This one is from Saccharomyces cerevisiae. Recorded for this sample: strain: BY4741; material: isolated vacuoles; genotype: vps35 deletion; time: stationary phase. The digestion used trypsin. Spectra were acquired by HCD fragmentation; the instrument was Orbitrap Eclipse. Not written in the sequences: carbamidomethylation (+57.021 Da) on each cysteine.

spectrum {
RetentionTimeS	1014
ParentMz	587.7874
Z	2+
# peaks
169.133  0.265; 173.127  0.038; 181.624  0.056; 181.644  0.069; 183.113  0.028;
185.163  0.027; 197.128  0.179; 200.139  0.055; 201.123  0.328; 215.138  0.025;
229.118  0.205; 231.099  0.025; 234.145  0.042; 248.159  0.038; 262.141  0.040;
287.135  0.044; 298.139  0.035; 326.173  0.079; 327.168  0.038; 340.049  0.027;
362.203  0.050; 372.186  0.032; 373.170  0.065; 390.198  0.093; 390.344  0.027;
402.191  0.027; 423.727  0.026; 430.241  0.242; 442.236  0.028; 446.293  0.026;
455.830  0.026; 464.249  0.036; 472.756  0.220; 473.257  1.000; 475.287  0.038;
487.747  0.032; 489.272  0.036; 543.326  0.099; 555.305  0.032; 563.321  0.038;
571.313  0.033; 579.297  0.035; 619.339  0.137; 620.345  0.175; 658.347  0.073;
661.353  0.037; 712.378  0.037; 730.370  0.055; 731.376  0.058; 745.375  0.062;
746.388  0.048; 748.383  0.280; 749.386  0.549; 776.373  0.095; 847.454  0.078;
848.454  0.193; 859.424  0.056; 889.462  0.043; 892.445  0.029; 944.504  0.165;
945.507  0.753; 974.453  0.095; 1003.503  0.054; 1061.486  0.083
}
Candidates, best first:
* LSDNSDIPSAR: 0.99
Chemical formula: C47H79N15O20
Calculated monoisotopic mass: 1173.5626 Da
Mass error: -2.0 ppm
Cleavages seen: 7 of 10
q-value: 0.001
Protein match: Sporulation protein RMD8 (RMD8, P43620)
Residues: 91-101
Taxon: Saccharomyces cerevisiae
Measured neutral mass: 1173.560 Da
Peptide ends: one end was not made by the enzyme
Stretches of unproven order: P8-R11
Fragment matches: b2 (201.123) | y4 (430.241) | y5 (543.326) | y9 (974.453) | y10 (1061.486) | y6 (658.347) | y7 (745.375) | y8 (859.424) | a2 (173.127) | b3-H2O (298.139) | b2-H2O (183.113)